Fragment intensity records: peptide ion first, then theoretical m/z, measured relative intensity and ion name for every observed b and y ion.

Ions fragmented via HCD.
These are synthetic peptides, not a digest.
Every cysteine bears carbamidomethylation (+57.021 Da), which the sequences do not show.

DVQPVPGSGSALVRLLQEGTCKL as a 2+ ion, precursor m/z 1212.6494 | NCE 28
215.103	129	b2
260.197	47	y2
343.161	446	b3
420.228	82	y3
440.214	193	b4
521.275	51	y4
539.282	178	b5
578.297	139	y5
636.335	15	b6
707.339	79	y6
780.389	19	b8
835.398	59	y7
943.512	959	y18(2+)
948.482	22	y8
1041.572	999	y20(2+)
1061.566	15	y9
1083.055	19	b21(2+)
1105.602	121	y21(2+)
1147.102	60	b22(2+)
1155.136	292	y22(2+)
1207.632	15	b13
1217.667	29	y10

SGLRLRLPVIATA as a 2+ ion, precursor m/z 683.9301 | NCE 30
191.103	7	y2
262.140	3	y3
342.219	4	b6(2+)
414.246	3	b4
496.822	6	b9(2+)
553.364	10	b10(2+)
571.345	6	y6
588.882	12	b11(2+)
639.406	14	b12(2+)
684.429	999	y7

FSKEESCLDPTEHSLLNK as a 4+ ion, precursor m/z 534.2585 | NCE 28
147.113	91	y1
235.108	105	b2
261.156	50	y2
346.857	31	y9(3+)
354.664	24	b6(2+)
356.211	54	y6(2+)
434.679	51	b7(2+)
471.256	33	y8(2+)
476.238	43	y12(3+)
519.783	999	y9(2+)
548.734	125	b9(2+)
577.296	399	y10(2+)
621.288	48	b5
633.838	206	y11(2+)
633.975	82	y16(3+)
662.986	293	y17(3+)
708.320	44	b6
713.853	75	y12(2+)
868.351	107	b7
886.412	36	y15(2+)

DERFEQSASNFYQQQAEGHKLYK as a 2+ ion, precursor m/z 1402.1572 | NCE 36
147.113	333	y1
245.077	260	b2
310.176	868	y2
401.178	536	b3
423.260	713	y3
548.246	241	b4
551.355	999	y4
656.284	231	b11(2+)
677.289	815	b5
688.414	376	y5
745.436	619	y6
805.348	369	b6
874.478	93	y7
892.380	223	b7
945.515	294	y8
963.417	303	b8
1050.449	202	b9
1073.574	102	y9
1126.983	123	b19(2+)
1164.492	327	b10
1191.031	680	b20(2+)
1247.573	187	b21(2+)
1311.560	197	b11